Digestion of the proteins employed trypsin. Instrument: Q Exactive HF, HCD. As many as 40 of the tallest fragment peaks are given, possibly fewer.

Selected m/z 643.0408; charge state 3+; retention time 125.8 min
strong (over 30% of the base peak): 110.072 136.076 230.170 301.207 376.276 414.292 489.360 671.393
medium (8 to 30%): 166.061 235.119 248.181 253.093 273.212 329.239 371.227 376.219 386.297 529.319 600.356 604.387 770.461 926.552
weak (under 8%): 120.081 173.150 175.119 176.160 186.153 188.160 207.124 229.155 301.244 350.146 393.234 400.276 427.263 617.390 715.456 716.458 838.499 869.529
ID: (+229.16)-VAEAAVVGYPHDIK(+229.16)
Probability: 99%
Mods: a TMT 6/10/11-plex tag on the N-terminus and a TMT 6/10/11-plex tag on K14
Formula: C83[13C]8H145N19[15N]2O24
Intensity explained: 64%
Bond coverage: 13 of 13
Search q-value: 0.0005
Stretches of unproven order: none
Fragment matches: 376.28 -> y1, 489.36 -> y2, 604.39 -> y3, 371.23 -> y4²⁺, 838.50 -> y5, 329.24 -> b1, 400.28 -> b2, 529.32 -> b3, 600.36 -> b4, 671.39 -> b5, 770.46 -> b6, 869.53 -> b7, 926.55 -> b8, 301.24 -> a1, 207.12 -> PH-CO internal, 235.12 -> PH internal, 253.09 -> HD internal, 350.15 -> PHD internal, 110.07 -> imm. H, 136.08 -> imm. Y, 230.17 -> whole tag